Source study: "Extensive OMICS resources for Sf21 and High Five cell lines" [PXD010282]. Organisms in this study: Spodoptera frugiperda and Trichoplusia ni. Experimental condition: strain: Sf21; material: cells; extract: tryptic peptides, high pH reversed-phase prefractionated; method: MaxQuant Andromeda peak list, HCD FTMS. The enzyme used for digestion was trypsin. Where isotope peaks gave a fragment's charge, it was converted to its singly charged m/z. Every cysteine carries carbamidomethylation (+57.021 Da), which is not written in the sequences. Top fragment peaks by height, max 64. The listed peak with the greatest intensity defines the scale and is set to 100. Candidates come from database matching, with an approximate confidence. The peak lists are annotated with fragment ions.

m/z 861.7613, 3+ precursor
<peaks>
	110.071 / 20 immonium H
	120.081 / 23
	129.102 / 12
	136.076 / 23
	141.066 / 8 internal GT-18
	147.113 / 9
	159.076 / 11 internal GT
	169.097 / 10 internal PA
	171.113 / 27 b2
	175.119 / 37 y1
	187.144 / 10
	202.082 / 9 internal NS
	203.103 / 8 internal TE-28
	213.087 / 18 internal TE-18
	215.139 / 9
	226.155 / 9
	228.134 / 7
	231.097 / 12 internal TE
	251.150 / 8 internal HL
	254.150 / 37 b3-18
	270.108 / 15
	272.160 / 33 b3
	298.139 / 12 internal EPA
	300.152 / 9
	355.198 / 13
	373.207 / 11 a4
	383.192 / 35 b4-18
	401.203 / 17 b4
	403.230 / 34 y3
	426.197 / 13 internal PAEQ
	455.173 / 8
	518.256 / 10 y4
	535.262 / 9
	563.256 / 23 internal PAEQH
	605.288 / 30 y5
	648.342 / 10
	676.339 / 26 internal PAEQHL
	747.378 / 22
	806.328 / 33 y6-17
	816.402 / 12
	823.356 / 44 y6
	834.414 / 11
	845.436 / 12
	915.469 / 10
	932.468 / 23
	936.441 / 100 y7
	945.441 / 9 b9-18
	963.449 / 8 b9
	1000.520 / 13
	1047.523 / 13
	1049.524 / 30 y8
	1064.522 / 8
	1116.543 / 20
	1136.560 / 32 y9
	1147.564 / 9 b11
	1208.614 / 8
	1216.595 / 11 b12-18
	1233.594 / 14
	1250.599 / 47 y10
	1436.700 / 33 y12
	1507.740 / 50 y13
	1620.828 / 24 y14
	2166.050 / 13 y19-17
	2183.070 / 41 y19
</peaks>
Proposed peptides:
- LGTEPAEQHLASVNSILW[+31.9898]SDVER (highly likely, 90%)
Formula: C111H175N31O40 | Calculated mass: 2582.2613 Da | Precursor mass error: +0.3 ppm | Share of listed intensity explained: 74% | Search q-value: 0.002